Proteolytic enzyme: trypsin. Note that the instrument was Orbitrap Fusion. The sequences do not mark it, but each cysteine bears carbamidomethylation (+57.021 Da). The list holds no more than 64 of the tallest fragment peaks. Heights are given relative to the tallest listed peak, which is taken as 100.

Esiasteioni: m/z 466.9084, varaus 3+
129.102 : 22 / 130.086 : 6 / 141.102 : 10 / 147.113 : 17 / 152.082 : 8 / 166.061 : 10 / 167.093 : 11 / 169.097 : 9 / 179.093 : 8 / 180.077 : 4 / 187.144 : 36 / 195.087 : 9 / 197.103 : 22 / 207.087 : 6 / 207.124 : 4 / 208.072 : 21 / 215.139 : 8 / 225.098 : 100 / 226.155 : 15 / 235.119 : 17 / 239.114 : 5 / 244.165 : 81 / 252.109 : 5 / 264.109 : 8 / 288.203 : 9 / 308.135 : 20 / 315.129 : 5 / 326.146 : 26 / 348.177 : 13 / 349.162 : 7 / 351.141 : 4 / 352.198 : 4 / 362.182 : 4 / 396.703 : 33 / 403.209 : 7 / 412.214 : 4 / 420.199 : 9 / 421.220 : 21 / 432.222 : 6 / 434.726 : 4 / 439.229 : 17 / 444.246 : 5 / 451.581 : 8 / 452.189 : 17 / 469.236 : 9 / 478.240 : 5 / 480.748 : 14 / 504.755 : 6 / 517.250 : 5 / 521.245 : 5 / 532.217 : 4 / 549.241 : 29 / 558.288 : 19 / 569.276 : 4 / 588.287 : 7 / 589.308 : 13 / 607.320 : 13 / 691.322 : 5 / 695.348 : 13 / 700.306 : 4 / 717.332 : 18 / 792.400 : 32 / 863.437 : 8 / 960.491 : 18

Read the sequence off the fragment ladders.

Precursor m/z 466.9084, charge 3+, neutral mass 1397.703 Da.

The y series goes from the C-terminus, and its starting value is water plus a proton (19.018):
y1 147.113: +128.095 = K
y2 244.165: +97.052 = P
y4 444.246: +200.081 = a gap, perhaps A + E
y5 558.288: +114.042 = N
y6 695.348: +137.060 = H
y7 792.400: +97.052 = P
y8 863.437: +71.037 = A
y9 960.491: +97.054 = P
Difference between MH+ and the last y ion: 438.22 = a gap, left open

Beginning at a proton (1.007), read the b ions from the N-terminus:
b2 225.098: +224.091 = a gap, perhaps H + S
b3 326.146: +101.048 = T
b4 439.229: +113.083 = L/I
b6 607.320: +168.091 = a gap, perhaps A + P

That gives <gap 224.091>TLPAPHN<gap 200.081>PK; these steps do not settle the rest. Read L as L or I.

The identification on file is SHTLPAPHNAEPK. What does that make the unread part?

SH accounts for the 224.091 gap (calc. 224.091).
AE accounts for the 200.081 gap (calc. 200.080).
The whole peptide comes to 1397.705 Da, against 1397.703 measured.

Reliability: secure, 99%
Labelled peaks: 129.102 y1-H2O, 130.086 y1-NH3, 141.102 PA-CO internal, 147.113 y1, 169.097 PA internal, 187.144 TL-CO internal, 197.103 a2, 207.087 b2-H2O, 207.124 PH-CO internal, 215.139 TL internal, 225.098 b2, 226.155 y2-H2O, 235.119 PH internal, 239.114 HT internal, 244.165 y2, 252.109 HN internal, 308.135 b3-H2O, 315.129 NAE internal, 326.146 b3, 348.177 y6²⁺, 349.162 PHN internal, 352.198 HTL internal, 396.703 y7²⁺, 403.209 PAPH internal, 412.214 b8-H2O²⁺, 420.199 APHN internal, 421.220 b8²⁺, 432.222 y8²⁺, 439.229 b4, 444.246 y4, 452.189 HNAE internal, 469.236 b9-H2O²⁺, 478.240 b9²⁺, 480.748 y9²⁺, 504.755 b10-H2O²⁺, 517.250 PAPHN internal, 549.241 PHNAE internal, 558.288 y5, 569.276 b11-H2O²⁺, 588.287 PAPHNA internal, 589.308 b6-H2O, 607.320 b6, 695.348 y6, 792.400 y7, 863.437 y8, 960.491 y9